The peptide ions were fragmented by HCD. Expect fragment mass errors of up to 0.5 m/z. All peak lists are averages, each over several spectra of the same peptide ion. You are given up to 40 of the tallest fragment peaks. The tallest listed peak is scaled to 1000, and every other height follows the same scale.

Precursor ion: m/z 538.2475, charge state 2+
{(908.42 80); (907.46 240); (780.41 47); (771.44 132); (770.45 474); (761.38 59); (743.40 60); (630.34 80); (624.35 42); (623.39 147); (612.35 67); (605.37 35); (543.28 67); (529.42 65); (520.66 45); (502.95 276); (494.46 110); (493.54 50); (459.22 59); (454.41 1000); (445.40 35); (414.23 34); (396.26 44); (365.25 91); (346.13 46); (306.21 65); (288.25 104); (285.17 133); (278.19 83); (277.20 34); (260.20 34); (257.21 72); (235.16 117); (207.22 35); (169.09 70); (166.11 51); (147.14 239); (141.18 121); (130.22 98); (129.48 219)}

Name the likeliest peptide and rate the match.
1. APHFEESMK, probability 99%

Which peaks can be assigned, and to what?
y1-NH3+ at 130.22, a2+ at 141.18, y1+ at 147.14, b2+ at 169.09, y2-H2O+ at 260.20, y2+ or a3+ at 278.19, b3-H2O+ at 288.25, b3+ at 306.21, y3+ at 365.25, y7++ at 454.41, y8++ at 502.95, prec-H2O++ at 529.42, y5-H2O+ at 605.37, y5+ at 623.39, y5+ isotope at 624.35, y6+ at 770.45, y6+ isotope at 771.44, b7-H2O+ at 780.41, y7+ at 907.46, y7+ isotope at 908.42